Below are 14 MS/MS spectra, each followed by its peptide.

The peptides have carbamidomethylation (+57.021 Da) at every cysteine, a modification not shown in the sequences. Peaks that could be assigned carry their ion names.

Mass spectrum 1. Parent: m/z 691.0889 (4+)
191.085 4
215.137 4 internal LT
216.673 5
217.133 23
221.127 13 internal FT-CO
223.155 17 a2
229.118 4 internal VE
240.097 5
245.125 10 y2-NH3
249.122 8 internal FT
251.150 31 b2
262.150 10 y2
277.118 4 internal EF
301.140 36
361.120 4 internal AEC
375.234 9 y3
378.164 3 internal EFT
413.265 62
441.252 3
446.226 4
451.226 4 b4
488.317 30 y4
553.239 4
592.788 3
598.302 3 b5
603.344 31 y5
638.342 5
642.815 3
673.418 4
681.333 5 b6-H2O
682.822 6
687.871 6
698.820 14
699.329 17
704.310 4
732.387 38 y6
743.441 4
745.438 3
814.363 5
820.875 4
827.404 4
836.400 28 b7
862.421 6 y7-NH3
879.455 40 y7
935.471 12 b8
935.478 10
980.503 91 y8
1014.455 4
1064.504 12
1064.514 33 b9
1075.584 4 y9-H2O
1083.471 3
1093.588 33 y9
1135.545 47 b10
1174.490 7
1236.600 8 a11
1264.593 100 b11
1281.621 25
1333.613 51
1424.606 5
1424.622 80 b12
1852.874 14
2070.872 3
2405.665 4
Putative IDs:
- HLAEFTHVEAECPFLTFEDLLSR, 99%
Monoisotopic mass: 2760.3218 Da
Explained intensity: 66%
Bond coverage: 17 of 22
Stretches of unproven order: H1-L2, A3-E4, T6-H7, P13-F14, S22-R23

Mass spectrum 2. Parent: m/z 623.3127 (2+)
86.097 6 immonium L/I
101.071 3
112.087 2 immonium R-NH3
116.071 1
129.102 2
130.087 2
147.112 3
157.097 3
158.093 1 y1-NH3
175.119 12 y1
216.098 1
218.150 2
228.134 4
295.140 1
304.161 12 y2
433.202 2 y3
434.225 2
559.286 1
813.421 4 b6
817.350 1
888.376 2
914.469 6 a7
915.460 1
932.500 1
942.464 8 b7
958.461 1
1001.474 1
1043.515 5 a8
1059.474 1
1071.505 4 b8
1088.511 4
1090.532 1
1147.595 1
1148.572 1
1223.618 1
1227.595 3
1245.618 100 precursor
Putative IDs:
- REEELREER, 85%
- EAEQKAREER, 5%
Different peptides fit this precursor.
Monoisotopic mass: 1244.6109 Da
Explained intensity: 79%
Bond coverage: 3 of 8
Protein: Trichohyalin (Tchh, A0ABK0LDT1)
Position in protein: 479-487
Taxon: Rattus norvegicus
Stretches of unproven order: R1-R6

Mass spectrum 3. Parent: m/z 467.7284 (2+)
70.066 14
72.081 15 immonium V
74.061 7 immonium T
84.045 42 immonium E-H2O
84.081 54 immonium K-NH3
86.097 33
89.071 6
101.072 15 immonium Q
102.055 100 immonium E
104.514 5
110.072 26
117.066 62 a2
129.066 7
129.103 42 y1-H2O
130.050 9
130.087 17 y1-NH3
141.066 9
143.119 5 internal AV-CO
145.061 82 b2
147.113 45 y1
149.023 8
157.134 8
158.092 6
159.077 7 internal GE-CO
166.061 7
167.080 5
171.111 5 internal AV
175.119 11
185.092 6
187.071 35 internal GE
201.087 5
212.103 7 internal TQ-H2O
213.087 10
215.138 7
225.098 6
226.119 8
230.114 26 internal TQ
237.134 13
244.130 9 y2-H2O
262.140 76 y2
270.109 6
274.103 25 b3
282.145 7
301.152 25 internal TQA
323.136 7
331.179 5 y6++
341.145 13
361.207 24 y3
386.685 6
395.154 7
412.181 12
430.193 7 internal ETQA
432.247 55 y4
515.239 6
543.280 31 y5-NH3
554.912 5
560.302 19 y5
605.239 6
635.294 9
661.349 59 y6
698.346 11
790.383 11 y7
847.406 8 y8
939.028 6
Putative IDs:
- SGETQAVDK, 99%
Monoisotopic mass: 933.4403 Da
Explained intensity: 75%
Bond coverage: 8 of 8
Protein: Nuclear FMR1 interacting protein 2 (Nufip2, D3ZC82)
Position in protein: 172-180
Taxon: Rattus norvegicus
Stretches of unproven order: none

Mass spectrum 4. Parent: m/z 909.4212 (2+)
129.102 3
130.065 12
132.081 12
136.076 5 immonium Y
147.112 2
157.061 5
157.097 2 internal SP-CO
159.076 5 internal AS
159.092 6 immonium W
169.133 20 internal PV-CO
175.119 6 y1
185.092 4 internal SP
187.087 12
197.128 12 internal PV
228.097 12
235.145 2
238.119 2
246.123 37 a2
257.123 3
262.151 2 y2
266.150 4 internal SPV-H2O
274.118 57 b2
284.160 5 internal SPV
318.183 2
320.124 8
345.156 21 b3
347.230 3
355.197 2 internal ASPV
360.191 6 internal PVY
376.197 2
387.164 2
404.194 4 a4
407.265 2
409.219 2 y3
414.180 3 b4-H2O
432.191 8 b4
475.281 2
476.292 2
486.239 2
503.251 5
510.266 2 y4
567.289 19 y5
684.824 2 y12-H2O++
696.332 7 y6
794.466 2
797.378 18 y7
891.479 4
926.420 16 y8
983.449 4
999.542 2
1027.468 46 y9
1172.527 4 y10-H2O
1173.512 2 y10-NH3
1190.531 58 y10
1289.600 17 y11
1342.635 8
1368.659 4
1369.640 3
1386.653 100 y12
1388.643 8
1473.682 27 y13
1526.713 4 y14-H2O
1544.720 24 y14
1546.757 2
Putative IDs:
- SWASPVYTETEGTFSR, 99%
Monoisotopic mass: 1816.8268 Da
Explained intensity: 81%
Bond coverage: 14 of 15
Stretches of unproven order: S1-W2

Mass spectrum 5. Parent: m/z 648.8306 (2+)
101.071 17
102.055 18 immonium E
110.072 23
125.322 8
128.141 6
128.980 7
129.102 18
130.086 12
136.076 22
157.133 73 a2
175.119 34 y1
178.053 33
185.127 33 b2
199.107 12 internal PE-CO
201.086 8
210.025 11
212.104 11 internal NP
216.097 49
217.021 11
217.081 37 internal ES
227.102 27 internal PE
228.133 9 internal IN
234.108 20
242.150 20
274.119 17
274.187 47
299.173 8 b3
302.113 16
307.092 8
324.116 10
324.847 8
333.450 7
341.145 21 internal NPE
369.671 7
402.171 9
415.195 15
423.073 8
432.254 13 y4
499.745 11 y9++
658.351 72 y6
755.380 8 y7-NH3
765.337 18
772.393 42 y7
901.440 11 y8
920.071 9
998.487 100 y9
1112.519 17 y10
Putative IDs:
- AINPENPESVAR, 99%
Monoisotopic mass: 1295.6470 Da
Explained intensity: 56%
Bond coverage: 7 of 11
Stretches of unproven order: A1-I2, P7-E8, S9-A11

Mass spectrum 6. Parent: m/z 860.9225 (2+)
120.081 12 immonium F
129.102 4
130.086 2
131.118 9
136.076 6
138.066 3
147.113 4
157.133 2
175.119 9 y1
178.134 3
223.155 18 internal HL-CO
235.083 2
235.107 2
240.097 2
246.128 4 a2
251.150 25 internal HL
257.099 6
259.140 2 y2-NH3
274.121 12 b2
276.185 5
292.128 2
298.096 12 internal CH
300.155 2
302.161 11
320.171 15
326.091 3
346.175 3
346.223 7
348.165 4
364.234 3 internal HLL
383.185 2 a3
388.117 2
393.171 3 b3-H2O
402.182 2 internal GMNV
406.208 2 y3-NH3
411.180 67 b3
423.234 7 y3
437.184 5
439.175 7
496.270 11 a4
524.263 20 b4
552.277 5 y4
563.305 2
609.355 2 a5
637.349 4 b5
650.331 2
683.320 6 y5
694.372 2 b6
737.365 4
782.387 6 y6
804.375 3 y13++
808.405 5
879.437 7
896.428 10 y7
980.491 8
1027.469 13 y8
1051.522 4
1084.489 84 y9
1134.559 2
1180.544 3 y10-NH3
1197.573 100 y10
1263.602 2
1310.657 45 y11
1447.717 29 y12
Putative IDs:
- LCHLLGMNVMEFTR, 99%
Monoisotopic mass: 1719.8259 Da
Explained intensity: 78%
Bond coverage: 12 of 13
Stretches of unproven order: F12-T13

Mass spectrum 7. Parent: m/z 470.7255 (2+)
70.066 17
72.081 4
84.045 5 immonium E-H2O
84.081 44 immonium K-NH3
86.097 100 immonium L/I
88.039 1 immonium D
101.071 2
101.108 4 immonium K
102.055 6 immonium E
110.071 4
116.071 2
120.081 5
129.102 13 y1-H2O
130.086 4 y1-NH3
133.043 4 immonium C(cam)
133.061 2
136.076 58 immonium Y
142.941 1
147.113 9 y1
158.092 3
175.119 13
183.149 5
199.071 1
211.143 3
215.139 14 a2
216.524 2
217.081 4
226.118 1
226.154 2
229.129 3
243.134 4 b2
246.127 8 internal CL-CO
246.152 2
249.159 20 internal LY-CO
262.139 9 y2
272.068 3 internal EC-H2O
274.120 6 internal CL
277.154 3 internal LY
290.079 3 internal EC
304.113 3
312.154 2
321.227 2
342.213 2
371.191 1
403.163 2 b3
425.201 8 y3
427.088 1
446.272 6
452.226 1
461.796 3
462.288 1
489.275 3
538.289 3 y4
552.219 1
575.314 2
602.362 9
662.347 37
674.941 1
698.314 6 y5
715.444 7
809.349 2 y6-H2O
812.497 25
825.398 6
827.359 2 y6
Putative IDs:
- LECLYDK, 99%
Monoisotopic mass: 939.4372 Da
Explained intensity: 64%
Bond coverage: 6 of 6
Protein: Protein transport protein Sec31A (Sec31a, Q9Z2Q1)
Position in protein: 1179-1185
Taxon: Rattus norvegicus
Stretches of unproven order: none

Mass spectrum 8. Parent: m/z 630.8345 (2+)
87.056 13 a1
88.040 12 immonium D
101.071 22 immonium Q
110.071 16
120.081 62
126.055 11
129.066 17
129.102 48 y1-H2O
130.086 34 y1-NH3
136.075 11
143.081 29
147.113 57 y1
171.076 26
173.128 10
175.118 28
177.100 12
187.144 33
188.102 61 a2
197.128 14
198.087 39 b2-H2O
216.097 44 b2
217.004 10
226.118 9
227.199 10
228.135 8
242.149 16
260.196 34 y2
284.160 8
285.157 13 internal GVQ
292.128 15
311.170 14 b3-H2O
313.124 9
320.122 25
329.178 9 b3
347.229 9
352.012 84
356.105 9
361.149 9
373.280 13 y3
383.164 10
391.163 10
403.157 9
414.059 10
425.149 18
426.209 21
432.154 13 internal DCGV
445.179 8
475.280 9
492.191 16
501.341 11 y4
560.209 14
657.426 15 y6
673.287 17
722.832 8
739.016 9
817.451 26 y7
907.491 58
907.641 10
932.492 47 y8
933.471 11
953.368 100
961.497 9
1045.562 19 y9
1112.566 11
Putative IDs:
- NTLDCGVQILK, 99%
Monoisotopic mass: 1259.6544 Da
Explained intensity: 39%
Bond coverage: 8 of 10
Protein: Tricarboxylate transport protein, mitochondrial (Slc25a1, P32089)
Position in protein: 258-268
Taxon: Rattus norvegicus
Stretches of unproven order: N1-T2, G6-V7

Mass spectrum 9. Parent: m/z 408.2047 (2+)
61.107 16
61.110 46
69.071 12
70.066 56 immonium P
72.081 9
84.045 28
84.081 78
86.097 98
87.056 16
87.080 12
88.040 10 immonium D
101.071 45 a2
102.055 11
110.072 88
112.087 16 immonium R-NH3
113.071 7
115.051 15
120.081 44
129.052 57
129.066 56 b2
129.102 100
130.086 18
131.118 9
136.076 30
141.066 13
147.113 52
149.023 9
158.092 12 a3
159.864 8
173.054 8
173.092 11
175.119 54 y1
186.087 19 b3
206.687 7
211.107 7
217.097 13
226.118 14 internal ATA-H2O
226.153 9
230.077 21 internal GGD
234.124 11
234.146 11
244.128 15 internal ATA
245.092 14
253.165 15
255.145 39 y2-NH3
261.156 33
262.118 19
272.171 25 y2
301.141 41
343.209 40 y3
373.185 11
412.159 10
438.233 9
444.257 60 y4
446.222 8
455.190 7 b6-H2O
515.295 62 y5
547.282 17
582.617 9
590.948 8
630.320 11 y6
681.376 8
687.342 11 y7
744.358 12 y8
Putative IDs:
- AGGDATAPR, 99%
Monoisotopic mass: 814.3933 Da
Explained intensity: 36%
Bond coverage: 8 of 8
Stretches of unproven order: none

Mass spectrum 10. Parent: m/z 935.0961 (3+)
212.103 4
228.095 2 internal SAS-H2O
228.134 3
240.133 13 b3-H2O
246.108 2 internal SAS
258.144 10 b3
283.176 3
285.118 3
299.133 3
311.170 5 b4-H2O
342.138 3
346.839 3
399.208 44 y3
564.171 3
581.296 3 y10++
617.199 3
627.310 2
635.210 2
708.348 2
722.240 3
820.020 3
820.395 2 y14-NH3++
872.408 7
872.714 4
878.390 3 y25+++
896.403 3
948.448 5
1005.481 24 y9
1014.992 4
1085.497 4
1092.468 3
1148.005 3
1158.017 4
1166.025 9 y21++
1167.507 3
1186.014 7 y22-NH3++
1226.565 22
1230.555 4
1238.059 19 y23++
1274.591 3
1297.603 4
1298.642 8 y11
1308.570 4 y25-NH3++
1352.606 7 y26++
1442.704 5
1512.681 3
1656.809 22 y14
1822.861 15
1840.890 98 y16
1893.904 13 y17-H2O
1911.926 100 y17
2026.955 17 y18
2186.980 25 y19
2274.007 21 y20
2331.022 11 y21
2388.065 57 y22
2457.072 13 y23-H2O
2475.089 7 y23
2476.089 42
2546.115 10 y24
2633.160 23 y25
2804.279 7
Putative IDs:
- VASASGGSCDAPSPFNHRPGSHLDSHR, 99%
Monoisotopic mass: 2802.2641 Da
Explained intensity: 76%
Bond coverage: 16 of 26
Stretches of unproven order: P12-S13, P14-N16, P19-D24, S25-R27

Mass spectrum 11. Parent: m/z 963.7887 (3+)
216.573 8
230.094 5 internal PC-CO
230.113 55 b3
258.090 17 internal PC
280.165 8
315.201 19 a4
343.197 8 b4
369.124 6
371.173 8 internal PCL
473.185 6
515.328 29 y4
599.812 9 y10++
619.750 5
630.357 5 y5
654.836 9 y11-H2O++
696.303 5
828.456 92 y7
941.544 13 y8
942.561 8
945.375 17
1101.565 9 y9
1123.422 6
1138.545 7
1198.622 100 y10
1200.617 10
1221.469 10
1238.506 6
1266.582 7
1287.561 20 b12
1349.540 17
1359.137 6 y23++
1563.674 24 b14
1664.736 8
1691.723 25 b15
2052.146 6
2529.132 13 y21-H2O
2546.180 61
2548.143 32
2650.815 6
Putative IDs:
- TAGLPEGCRETDFEQPCLPTDNLLR, 90%
Monoisotopic mass: 2888.3433 Da
Explained intensity: 66%
Bond coverage: 11 of 24
Protein: Ubiquitin carboxyl-terminal hydrolase 10 (Usp10, Q3KR59)
Position in protein: 236-260
Taxon: Rattus norvegicus
Stretches of unproven order: T1-A2, P5-D12, F13-E14, P19-T20, N22-R25

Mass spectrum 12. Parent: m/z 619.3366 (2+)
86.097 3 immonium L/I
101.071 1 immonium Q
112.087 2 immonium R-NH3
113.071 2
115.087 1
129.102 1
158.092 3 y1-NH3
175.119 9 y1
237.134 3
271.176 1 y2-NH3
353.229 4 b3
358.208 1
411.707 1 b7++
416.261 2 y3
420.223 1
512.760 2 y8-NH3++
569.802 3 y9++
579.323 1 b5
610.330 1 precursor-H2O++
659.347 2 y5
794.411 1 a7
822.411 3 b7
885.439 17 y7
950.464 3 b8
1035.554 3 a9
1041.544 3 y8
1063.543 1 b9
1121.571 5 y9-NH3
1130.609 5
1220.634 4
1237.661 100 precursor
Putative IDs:
- VPRPENEQLR, 99%
Monoisotopic mass: 1236.6575 Da
Explained intensity: 90%
Bond coverage: 7 of 9
Stretches of unproven order: P4-E5, N6-E7

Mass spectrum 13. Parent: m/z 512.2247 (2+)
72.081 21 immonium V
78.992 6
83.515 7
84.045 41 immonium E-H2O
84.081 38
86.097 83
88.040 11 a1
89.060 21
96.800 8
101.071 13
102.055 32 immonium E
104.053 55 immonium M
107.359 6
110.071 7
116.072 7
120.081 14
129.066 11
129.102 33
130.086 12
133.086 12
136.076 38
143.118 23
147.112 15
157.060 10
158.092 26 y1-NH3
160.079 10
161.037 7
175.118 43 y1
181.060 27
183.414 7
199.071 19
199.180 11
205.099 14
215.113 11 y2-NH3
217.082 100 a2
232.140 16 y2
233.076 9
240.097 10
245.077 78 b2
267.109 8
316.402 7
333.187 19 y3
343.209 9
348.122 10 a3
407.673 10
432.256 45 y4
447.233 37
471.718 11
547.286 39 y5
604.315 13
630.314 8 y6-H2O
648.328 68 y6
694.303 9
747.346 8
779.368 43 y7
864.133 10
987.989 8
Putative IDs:
- DEMTDVTGR, 99%
Monoisotopic mass: 1022.4339 Da
Explained intensity: 52%
Bond coverage: 7 of 8
Stretches of unproven order: D1-E2

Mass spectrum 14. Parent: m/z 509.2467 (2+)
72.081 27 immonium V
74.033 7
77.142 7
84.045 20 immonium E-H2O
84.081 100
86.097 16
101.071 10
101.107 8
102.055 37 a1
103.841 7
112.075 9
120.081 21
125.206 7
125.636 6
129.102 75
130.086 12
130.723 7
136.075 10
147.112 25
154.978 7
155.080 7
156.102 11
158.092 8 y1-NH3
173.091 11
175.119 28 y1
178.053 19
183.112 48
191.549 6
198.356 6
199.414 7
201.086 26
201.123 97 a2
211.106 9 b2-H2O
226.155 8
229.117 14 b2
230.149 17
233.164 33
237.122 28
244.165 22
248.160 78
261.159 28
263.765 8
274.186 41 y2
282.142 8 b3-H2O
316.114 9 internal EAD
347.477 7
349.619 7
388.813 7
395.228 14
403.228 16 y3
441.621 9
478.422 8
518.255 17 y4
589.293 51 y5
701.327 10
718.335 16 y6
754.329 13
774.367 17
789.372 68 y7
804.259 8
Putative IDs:
- EVAEADEVR, 99%
Monoisotopic mass: 1016.4775 Da
Explained intensity: 37%
Bond coverage: 7 of 8
Stretches of unproven order: E1-V2

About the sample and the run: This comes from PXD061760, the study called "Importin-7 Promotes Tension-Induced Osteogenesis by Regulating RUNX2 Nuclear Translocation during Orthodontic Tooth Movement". The analysed material came from Rattus norvegicus. Cleavage enzyme: trypsin. Which instrument? Q Exactive. The peak lists were processed by MaxQuant, which moves fragments of known charge to their 1+ m/z.